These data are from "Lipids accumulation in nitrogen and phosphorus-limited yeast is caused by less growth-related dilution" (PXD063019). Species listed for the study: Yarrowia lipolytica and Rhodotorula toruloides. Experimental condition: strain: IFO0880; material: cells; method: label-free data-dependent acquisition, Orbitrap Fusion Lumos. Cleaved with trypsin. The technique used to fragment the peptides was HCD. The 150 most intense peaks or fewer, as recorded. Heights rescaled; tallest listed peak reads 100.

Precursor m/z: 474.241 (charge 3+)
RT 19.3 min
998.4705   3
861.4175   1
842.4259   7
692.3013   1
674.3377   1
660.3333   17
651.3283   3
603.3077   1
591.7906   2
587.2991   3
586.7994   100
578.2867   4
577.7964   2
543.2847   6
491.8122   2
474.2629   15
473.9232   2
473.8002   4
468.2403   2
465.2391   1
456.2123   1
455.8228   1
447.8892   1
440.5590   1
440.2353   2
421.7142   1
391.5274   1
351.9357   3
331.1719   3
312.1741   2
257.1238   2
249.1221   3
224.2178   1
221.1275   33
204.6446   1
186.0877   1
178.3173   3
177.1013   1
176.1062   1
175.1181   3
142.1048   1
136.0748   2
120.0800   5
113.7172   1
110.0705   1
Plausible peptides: {"TFSSRPAAYQHR": "secure"}
Modified residues: none | Molecular formula: C62H93N21O18 | Calculated monoisotopic mass: 1419.7007 Da | Explained intensity: 81% | Cleavages seen: 9 of 11 | Observed mass: 1419.701 Da | Cleavage: one end was not made by the enzyme
Assignments:
Imm-H 110.0705
Imm-F 120.0800
Imm-Y 136.0748
y1 175.1181
a2 221.1275
b2 249.1221
y2 312.1741
SSR internal 331.1719
y7^2 421.7142
y3 440.2353
y11^3 440.5590
parent-H2O^3 468.2403
y9^2 543.2847
y10-H2O^2 577.7964
y10-NH3^2 578.2867
y10^2 586.7994
y10^2 iso1 587.2991
y4 603.3077
y11-H2O^2 651.3283
y11^2 660.3333
y5 674.3377
y7 842.4259